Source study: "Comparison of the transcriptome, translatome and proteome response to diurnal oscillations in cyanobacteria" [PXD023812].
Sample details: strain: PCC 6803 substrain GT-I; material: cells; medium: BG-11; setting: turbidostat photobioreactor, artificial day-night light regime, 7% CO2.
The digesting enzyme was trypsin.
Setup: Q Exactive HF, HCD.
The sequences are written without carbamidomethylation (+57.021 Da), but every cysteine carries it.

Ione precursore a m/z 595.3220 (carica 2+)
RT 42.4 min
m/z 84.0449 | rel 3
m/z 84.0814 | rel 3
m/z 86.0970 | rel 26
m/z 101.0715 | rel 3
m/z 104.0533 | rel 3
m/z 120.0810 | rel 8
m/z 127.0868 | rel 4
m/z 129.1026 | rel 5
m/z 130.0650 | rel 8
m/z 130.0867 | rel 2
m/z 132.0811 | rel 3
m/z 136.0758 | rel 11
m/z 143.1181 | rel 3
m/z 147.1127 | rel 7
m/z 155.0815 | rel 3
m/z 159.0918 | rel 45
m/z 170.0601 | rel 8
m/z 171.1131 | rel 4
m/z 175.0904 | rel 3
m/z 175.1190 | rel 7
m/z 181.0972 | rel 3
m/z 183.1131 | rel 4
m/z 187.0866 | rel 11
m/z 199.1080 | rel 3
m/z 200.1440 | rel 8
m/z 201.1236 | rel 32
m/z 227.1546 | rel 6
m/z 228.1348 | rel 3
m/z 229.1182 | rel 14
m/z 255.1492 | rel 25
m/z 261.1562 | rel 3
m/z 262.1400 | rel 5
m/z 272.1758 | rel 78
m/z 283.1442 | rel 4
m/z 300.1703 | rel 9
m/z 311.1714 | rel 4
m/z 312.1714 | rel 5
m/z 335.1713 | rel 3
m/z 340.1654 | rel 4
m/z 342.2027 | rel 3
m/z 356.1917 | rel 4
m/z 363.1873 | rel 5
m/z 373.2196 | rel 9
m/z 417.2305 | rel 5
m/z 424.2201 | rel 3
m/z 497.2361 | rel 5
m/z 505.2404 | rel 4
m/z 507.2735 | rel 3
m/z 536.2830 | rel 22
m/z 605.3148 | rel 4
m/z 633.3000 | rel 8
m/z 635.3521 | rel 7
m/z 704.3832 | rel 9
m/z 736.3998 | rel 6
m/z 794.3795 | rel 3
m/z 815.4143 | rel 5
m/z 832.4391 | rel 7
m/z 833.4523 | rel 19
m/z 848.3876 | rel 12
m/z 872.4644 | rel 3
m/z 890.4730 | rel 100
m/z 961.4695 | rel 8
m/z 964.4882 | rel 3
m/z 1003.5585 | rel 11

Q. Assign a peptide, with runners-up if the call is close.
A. {"WIGPTVYPTR": "99%"}

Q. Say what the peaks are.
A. 890.4730 y8, 272.1758 a2, 159.0918 immonium W, 201.1236 int(TV), 86.0970 immonium L/I, 536.2830 y4, 833.4523 y7, 1003.5585 y9, 136.0758 immonium Y, 300.1703 b2, 373.2196 y3, 635.3521 y5, 175.1190 y1, 736.3998 y6, 417.2305 y7²⁺, 356.1917 y3-NH3, 183.1131 int(TV-H2O), 171.1131 int(IG), 127.0868 int(GP-CO), 872.4644 y8-H2O, 143.1181 int(IG-CO), 199.1080 int(PT), 155.0815 int(GP), 181.0972 int(PT-H2O)
Looks chimeric with: DILSQGAGWDK, charge 2, m/z 595.30; its peaks: 147.1127 y1, 229.1182 b2, 262.1400 y2, 342.2027 b3, 505.2404 y4, 633.3000 y6, 848.3876 y8, 961.4695 y9